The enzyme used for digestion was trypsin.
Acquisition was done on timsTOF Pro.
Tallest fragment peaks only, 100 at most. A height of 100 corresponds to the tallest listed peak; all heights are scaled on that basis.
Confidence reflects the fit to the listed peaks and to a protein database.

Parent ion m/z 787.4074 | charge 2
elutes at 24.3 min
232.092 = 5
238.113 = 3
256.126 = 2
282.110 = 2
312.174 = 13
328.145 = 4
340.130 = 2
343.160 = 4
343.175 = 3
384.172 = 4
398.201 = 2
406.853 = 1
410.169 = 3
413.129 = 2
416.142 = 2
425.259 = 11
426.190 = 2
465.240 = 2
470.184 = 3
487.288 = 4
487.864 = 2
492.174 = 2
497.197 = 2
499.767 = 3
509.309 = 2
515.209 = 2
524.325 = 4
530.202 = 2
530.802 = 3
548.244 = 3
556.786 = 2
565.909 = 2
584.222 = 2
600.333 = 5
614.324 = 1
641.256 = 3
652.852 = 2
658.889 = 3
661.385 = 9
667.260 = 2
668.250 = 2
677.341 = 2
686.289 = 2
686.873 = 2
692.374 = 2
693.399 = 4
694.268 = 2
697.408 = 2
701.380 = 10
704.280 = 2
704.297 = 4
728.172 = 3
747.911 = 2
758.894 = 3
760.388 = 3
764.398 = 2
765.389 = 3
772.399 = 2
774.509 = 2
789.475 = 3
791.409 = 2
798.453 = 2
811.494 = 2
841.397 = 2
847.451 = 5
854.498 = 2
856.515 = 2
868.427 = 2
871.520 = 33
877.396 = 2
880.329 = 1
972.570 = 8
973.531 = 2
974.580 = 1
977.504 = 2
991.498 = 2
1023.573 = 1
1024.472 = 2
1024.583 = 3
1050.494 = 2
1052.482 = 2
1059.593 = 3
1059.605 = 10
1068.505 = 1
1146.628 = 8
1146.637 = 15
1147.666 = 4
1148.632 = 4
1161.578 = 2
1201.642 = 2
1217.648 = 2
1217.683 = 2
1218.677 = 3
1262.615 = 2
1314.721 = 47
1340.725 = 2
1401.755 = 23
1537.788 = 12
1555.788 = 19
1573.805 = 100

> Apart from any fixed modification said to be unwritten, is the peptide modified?
None.

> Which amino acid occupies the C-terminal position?
R, that is, arginine.

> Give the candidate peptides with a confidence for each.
{"GDSPASSTPIHVIHR": "99%"}

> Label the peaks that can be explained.
232.092 a3; 256.126 SPA internal; 312.174 y2; 343.160 SPAS internal; 410.169 b5-H2O; 425.259 y3; 497.197 b6-H2O; 515.209 b6; 524.325 y4; 584.222 b7-H2O; 600.333 y11-H2O^2; 661.385 y5; 692.374 y13-H2O^2; 697.408 PIHVIH internal; 701.380 y13^2; 758.894 y14^2; 854.498 y7-NH3; 871.520 y7; 972.570 y8; 1050.494 b11; 1059.605 y9; 1146.637 y10; 1217.683 y11; 1218.677 y11 iso1; 1262.615 b13; 1314.721 y12; 1401.755 y13; 1573.805 prec

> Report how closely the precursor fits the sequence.
m/z calculated: 787.4077. Resulting error: -0.4 ppm.

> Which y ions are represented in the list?
y2, y3, y4, y5, y7, y8, y9, y10, y11, y12, y13 and y14.